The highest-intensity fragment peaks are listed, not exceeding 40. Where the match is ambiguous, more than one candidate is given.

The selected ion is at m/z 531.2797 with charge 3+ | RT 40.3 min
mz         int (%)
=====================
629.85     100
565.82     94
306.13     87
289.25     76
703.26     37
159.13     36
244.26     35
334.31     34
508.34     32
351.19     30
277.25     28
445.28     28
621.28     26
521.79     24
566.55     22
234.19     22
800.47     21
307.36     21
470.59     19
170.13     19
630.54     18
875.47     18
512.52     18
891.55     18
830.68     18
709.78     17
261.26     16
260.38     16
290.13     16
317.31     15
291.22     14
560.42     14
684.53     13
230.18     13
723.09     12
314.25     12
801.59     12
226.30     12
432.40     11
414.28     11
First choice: WFKN(+0.98)GQEIRPSTK
How sure: 0.95
Elemental formula: C72H110N20O21
Calculated mass: 1590.8154 Da
Precursor mass error: +1.1 ppm
Intensity explained: 49%
Cleavages seen: 7 of 12
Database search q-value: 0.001
Source protein: Myosin-binding protein C, slow-type (Mybpc1, A0A571BEN1)
Protein's organism: Mus musculus
Neutral mass: 1590.817 Da
Stretches of unproven order: G5-Q6, I8-R9, P10-K13
Fragment assignments: 159.13 [imm(W)], 230.18 [y2-H2O], 289.25 [b4++], 306.13 [a2], 334.31 [b2], 351.19 [y6++], 432.40 [y4], 445.28 [b3-NH3], 508.34 [y9++], 560.42 [b4-NH3], 565.82 [y10++], 703.26 [y12++], 830.68 [y7], 891.55 [b7]

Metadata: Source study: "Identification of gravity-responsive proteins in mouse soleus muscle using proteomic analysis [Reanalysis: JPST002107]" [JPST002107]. Source organism: Mus musculus. Digestion: trypsin. Data were collected with CID fragmentation on LTQ Orbitrap Elite. Fragments were measured at unit resolution, so match them within 0.5 m/z.